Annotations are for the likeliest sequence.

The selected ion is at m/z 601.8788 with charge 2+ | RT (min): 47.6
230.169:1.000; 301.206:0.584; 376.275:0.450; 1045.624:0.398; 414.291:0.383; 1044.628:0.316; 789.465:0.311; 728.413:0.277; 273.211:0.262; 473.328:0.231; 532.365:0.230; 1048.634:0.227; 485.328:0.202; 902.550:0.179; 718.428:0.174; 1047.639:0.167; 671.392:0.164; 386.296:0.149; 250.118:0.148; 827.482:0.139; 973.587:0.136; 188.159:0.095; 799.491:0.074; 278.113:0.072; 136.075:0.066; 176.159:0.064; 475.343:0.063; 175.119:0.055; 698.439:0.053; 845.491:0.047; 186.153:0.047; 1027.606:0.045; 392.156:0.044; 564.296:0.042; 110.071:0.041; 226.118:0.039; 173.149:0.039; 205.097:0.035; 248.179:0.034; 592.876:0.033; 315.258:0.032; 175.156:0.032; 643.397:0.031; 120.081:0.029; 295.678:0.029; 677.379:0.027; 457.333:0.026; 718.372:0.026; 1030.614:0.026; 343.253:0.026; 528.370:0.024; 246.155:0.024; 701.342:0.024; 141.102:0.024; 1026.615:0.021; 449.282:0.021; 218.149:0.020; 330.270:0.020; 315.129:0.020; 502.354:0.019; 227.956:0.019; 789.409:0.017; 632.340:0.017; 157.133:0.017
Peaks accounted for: [(376.275, "y1 +K(+229.16)"), (475.343, "y2 +V"), (532.365, "y3 +G"), (718.428, "y5 +DA"), (789.465, "y6 +A"), (902.550, "y7 +I"), (301.206, "b1 +(+229.16)-A"), (414.291, "b2 +I"), (485.328, "b3 +A"), (671.392, "b5 +DA"), (728.413, "b6 +G"), (827.482, "b7 +V"), (273.211, "a1"), (386.296, "a2"), (457.333, "a3"), (643.397, "a5"), (799.491, "a7"), (592.876, "p-H2O++"), (315.129, "int(ADAG)"), (230.169, "whole tag")]
Best hit: (+229.16)-AIADAGVK(+229.16), probability 0.99
Molecular formula: C48[13C]8H97N11[15N]2O15
Monoisotopic mass: 1201.7436 Da
Error: -0.5 ppm
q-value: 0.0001
Protein: T-complex protein 1 subunit theta (CCT8, Q7K3J0)
Protein positions: 282-289

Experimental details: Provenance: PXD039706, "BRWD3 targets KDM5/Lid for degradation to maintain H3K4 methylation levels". Sample from Drosophila melanogaster. Experimental condition: material: embryos; time: 18-24 h after egg laying; extract: anti-HA immunoprecipitation; mixed conditions: BRWD3-HA IP and Oregon-R control IP, 3 replicates each. Protein cleavage by trypsin. Instrument used: Orbitrap Fusion. Fragmentation used: HCD.